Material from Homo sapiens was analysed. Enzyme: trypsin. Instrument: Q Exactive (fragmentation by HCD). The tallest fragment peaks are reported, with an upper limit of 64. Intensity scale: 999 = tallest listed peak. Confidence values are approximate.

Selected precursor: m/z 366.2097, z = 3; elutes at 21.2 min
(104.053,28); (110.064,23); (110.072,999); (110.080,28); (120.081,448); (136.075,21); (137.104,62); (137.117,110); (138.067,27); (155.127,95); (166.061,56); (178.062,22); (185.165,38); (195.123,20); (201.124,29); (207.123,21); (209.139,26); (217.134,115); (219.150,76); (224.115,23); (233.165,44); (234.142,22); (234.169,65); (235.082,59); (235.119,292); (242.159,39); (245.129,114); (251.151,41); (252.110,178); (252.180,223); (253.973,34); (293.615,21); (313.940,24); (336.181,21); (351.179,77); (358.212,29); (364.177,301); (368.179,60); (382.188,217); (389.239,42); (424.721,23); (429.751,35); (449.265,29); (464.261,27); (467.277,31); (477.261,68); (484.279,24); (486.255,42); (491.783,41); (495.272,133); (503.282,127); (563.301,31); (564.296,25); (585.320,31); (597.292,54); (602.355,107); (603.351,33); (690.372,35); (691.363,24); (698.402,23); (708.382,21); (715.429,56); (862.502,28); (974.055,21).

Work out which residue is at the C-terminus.
Lysine (K)

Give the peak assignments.
- 155.127: y1 +K[Label:13C(6)15N(2)]
- 252.180: y2 +P
- 389.239: y3 +H
- 195.123: y3++
- 503.282: y4 +N
- 602.355: y5 +V
- 715.429: y6 +I
- 862.502: y7 +F
- 235.119: b2 +HP
- 382.188: b3 +F
- 495.272: b4 +I
- 708.382: b6 +VN
- 137.117: y1-H2O
- 234.169: y2-H2O
- 486.255: y4-NH3
- 585.320: y5-NH3
- 698.402: y6-NH3
- 364.177: b3-H2O
- 477.261: b4-H2O
- 690.372: b6-H2O
- 691.363: b6-NH3
- 207.123: a2
- 467.277: a4
- 217.134: int(PF-CO)
- 224.115: int(NH-CO)
- 245.129: int(PF)
- 252.110: int(NH)
- 351.179: int(VNH)
- 358.212: int(PFI)
- 464.261: int(IVNH)
- 110.072: immonium H
- 120.081: immonium F

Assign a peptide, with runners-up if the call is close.
HPFIVNHPK[Label:13C(6)15N(2)] (almost certain)

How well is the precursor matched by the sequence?
By calculation the m/z is 366.2096, which means an error of +0.3 ppm.